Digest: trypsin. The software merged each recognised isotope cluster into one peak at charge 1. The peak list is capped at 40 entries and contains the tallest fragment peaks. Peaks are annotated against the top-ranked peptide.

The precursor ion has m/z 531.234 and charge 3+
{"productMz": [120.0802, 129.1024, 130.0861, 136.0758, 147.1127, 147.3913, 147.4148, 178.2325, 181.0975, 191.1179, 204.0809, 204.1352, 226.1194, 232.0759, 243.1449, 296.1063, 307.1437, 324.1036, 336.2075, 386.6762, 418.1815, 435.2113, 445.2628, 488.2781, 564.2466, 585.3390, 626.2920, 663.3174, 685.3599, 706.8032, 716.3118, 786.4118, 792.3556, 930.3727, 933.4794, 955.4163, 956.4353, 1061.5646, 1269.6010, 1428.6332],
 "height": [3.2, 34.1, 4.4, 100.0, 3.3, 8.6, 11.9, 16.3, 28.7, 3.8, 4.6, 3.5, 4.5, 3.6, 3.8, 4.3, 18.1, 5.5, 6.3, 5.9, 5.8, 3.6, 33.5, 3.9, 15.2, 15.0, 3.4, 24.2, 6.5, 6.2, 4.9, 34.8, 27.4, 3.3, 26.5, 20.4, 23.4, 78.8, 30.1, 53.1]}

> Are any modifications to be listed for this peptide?
Yes. On the peptide: carbamidomethylation on C2 and carbamidomethylation on C11.

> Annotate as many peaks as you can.
147.1127 is y1 +K; 307.1437 is y2 +C(cam); 564.2466 is y4 +EQ; 663.3174 is y5 +V; 792.3556 is y6 +E; 955.4163 is y7 +Y; 1428.6332 is y11; 324.1036 is b2 +YC(cam); 129.1024 is y1-H2O; 130.0861 is y1-NH3; 418.1815 is y3-NH3; 626.2920 is y10-NH3++; 296.1063 is a2; 204.0809 is int. C(cam)A-CO; 232.0759 is int. C(cam)A; 243.1449 is int. NK; 136.0758 is Imm-Y

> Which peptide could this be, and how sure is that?
YC(cam)ANKYEVEQC(cam)K
Estimated confidence: 99%
Alternative assignments: none found

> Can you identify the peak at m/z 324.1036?
That peak, m/z 324.1036, is b2: the first 2 residues (YC), charge 1+.

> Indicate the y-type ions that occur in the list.
y1, y2, y4, y5, y6, y7 and y11.